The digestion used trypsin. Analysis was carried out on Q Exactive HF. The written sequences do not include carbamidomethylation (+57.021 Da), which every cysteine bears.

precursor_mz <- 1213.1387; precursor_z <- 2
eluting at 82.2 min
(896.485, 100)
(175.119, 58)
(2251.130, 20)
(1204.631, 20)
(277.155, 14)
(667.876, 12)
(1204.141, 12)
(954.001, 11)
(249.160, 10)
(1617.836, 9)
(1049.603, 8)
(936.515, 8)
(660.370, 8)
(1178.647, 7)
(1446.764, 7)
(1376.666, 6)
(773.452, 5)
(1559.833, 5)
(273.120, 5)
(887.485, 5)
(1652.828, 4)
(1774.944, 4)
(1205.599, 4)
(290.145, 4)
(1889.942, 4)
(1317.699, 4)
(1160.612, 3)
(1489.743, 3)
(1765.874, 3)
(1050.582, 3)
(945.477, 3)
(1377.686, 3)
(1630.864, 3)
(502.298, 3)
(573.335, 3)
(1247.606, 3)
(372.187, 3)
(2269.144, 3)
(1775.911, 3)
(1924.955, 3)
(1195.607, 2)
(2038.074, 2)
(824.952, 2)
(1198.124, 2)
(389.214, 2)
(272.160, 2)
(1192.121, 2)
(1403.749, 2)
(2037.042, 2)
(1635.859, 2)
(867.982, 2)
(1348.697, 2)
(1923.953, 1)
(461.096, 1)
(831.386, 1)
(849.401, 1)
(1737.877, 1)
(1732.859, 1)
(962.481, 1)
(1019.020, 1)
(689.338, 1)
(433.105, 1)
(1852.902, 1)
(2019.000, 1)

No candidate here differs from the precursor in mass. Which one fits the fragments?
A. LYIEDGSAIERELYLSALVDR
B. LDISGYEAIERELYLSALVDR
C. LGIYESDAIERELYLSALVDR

Option A.

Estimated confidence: very strong
Assignments: 175.119 [y1], 249.160 [a2], 272.160 [internal SAI], 273.120 [y2-NH3], 277.155 [b2], 290.145 [y2], 372.187 [y3-NH3], 389.214 [y3], 502.298 [y4], 573.335 [y5], 660.370 [y6], 667.876 [y11^2+], 773.452 [y7], 831.386 [b8-H2O], 849.401 [b8], 867.982 [y15^2+], 887.485 [y16-H2O^2+], 896.485 [y16^2+], 936.515 [y8], 945.477 [y17-NH3^2+], 954.001 [y17^2+], 962.481 [b9], 1019.020 [b18^2+], 1049.603 [y9], 1160.612 [y10-H2O], 1178.647 [y10], 1204.141 [precursor-H2O^2+], 1204.631 [precursor-NH3^2+], 1247.606 [b11], 1317.699 [y11-NH3], 1376.666 [b12], 1446.764 [y12-NH3], 1489.743 [b13], 1559.833 [y13-NH3], 1630.864 [y14-NH3], 1652.828 [b14], 1765.874 [b15], 1774.944 [y16-NH3], 1852.902 [b16], 1889.942 [y17-NH3], 1923.953 [b17], 1924.955 [b17 13C], 2019.000 [y18-NH3], 2037.042 [b18], 2251.130 [b20]